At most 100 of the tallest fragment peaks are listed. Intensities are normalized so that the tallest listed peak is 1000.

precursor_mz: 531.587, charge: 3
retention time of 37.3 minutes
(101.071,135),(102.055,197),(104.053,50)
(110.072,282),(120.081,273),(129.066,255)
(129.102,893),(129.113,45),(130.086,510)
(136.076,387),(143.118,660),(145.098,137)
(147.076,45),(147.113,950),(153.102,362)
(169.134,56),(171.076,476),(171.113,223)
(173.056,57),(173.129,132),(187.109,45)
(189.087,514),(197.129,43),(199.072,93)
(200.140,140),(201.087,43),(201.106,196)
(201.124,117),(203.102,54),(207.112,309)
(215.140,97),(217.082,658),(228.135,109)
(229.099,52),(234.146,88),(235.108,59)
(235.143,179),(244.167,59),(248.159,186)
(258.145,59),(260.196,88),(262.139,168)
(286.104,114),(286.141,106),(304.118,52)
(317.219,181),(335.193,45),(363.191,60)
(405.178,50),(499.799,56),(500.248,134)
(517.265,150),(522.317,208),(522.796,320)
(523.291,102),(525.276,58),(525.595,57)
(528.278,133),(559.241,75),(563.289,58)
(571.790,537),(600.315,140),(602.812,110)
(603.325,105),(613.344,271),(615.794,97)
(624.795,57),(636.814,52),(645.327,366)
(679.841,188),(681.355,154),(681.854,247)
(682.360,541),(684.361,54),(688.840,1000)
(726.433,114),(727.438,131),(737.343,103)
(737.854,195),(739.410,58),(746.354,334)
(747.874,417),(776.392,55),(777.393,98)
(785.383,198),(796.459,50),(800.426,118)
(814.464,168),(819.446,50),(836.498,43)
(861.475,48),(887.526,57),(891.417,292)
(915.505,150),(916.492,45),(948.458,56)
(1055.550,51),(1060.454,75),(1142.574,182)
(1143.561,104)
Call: TDSFSCNVRHEGLK (confidence 99%)
Modifications: none | Monoisotopic mass: 1591.7413 Da | Observed mass: 1591.739 Da | Residues whose order the peaks leave open: C6-V8, R9-E11
Fragment annotation: imm E 102.06; imm H 110.07; imm F 120.08; y_1-18 129.10; imm R 129.11; y_1-17 130.09; y_1 147.11; a_2 189.09; b_2-18 199.07; b_2 217.08; y_2 260.20; b_3-18 286.10; b_3 304.12; y_3 317.22; y_9^2 528.28; y_10^2 571.79; y_11-17^2 636.81; y_11^2 645.33; y_12-18^2 679.84; y_12^2 688.84; y_13-18^2 737.34; y_13-17^2 737.85; y_6 739.41; y_13^2 746.35; y_9 1055.55; y_10 1142.57

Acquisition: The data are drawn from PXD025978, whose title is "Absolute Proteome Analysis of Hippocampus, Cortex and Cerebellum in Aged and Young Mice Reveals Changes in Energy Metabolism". Sample organism: Mus musculus. Sample conditions: strain: C57BL/10J; extract: SDS lysate, MED FASP LysC and trypsin digest. For digestion, trypsin was used. Tandem mass spectra were obtained on Q Exactive HF by means of HCD fragmentation.